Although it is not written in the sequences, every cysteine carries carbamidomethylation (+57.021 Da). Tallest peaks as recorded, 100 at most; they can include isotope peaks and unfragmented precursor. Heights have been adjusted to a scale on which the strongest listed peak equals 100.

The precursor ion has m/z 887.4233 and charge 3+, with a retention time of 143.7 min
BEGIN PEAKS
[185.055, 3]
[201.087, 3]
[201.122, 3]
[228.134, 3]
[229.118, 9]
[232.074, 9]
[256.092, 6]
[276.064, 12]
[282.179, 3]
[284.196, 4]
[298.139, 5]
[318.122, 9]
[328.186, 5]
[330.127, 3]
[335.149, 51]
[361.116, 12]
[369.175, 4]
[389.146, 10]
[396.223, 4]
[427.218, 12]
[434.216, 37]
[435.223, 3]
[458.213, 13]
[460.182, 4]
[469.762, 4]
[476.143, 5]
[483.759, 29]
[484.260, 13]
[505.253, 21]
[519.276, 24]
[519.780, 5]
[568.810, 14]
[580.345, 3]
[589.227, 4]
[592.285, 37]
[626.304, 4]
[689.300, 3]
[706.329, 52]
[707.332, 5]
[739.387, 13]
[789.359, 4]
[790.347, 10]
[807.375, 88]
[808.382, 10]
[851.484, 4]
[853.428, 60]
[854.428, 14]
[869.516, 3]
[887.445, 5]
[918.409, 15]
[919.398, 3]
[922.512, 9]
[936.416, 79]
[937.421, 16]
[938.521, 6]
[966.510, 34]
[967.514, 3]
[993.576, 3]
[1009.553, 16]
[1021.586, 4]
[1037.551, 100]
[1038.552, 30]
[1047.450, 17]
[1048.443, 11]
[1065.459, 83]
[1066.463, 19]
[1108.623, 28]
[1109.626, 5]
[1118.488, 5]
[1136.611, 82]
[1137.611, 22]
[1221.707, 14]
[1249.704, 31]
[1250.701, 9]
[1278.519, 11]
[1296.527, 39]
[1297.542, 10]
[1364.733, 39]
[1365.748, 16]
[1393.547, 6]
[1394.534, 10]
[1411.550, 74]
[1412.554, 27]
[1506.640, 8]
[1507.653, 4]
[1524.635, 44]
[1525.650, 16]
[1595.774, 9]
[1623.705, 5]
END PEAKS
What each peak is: y(2) = 335.149; y(3) = 434.216; y(4) = 505.253; y(5) = 592.285; y(6) = 706.329; y(7) = 807.375; y(8) = 936.416; y(9) = 1065.459; y(11) = 1296.527; y(12) = 1411.550; y(13) = 1524.635; y(14) = 1623.705; b(3) = 458.213; b(5) = 626.304; b(6) = 739.387; b(7) = 853.428; b(7)(2+) = 427.218; b(8) = 966.510; b(8)(2+) = 483.759; b(9) = 1037.551; b(9)(2+) = 519.276; b(10) = 1136.611; b(10)(2+) = 568.810; b(11) = 1249.704; b(12) = 1364.733; y(2)-NH3 = 318.122; y(6)-NH3 = 689.300; y(7)-H2O = 789.359; y(7)-NH3 = 790.347; y(8)-H2O = 918.409; y(8)-NH3 = 919.398; y(9)-H2O = 1047.450; y(10)-H2O = 1118.488; y(11)-H2O = 1278.519; y(12)-H2O = 1393.547; y(12)-NH3 = 1394.534; a(8) = 938.521; a(9) = 1009.553; a(10) = 1108.623; a(11) = 1221.707; internal-AE = 201.087; internal-LD-CO = 201.122; internal-LN = 228.134; internal-LD = 229.118; internal-CA = 232.074; internal-DC = 276.064; internal-PAL = 282.179; internal-LAV = 284.196; internal-VLD = 328.186; internal-AEE = 330.127; internal-CAE = 361.116; internal-LDC = 389.146; internal-PALN = 396.223; internal-LDCA = 460.182; internal-DCAE = 476.143; internal-PALNLA = 580.345; y(3) isotope = 435.223; b(8)(2+) isotope = 484.260; b(9)(2+) isotope = 519.780; y(6) isotope = 707.332; y(7) isotope = 808.382; b(7) isotope = 854.428; y(8) isotope = 937.421; b(8) isotope = 967.514; b(9) isotope = 1038.552; y(9) isotope = 1066.463; a(10) isotope = 1109.626; b(10) isotope = 1137.611; b(11) isotope = 1250.701; y(11) isotope = 1297.542; b(12) isotope = 1365.748; y(12) isotope = 1412.554; y(13) isotope = 1525.650
Matches:
* DWRPALNLAVLDCAEETNSAVCR | secure
PTMs: only the fixed ones; Elemental formula: C111H178N34O38S2; Cleavages seen: 17 of 22; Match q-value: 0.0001; Observed mass: 2659.248 Da

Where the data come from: The digesting enzyme was trypsin. The spectra were recorded on Q Exactive Plus.